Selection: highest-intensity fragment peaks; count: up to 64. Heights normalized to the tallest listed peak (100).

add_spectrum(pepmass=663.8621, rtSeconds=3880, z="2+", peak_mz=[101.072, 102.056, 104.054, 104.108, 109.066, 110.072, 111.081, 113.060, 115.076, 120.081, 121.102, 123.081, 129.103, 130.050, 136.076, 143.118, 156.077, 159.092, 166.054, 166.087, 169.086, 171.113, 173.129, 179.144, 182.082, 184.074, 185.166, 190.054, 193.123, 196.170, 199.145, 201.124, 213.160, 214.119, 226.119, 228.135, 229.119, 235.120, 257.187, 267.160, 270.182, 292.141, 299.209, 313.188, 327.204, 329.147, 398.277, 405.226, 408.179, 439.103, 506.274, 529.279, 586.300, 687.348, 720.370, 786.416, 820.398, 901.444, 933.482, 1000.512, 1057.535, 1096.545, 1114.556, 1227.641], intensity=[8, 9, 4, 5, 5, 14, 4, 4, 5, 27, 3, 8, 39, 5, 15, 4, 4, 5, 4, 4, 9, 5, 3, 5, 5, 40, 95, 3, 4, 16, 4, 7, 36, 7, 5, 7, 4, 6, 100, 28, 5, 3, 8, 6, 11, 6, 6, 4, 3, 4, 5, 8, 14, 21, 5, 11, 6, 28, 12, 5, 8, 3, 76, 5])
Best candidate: VLGGVDVTGPHLY
Confidence: almost certain
Mass error: +8.8 ppm | Explained intensity: 51% | Backbone bonds with an ion: 10 of 12 | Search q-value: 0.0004 | Source protein: Proteasome subunit beta type-7 (Psmb7, P70195) | Taxon: Mus musculus
Interpreted peaks:
mz,ion
185.166,a2
1114.556,y11
213.160,b2
901.444,y8
687.348,y6
136.076,imm. Y
110.072,imm. H
586.300,y5
327.204,b4
786.416,y7
529.279,y4
1057.535,y10
299.209,a4
228.135,int(LGG)
214.119,int(GGV)
201.124,int(VT)
235.120,int(PH)
329.147,int(GGVD)
270.182,b3
171.113,int(LG)
182.082,y1
1227.641,y12
1000.512,y9
405.226,int(GPHL)
143.118,int(LG-CO)
292.141,int(GPH)
173.129,int(VT-CO)
1096.545,y11-H2O

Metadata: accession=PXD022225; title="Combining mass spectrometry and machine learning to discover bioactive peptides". Sample organism: Mus musculus. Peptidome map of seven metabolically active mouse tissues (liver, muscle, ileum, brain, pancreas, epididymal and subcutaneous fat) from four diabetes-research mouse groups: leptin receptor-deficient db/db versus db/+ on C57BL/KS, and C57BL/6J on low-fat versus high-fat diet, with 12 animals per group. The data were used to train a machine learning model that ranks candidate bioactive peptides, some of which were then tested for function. Recorded for this sample: material: brain; strain: C57BL/KS; genotype: Lepr db/+; health: lean control; time: age 15 weeks. Measurement was carried out with no protease digestion. Fragmented by HCD.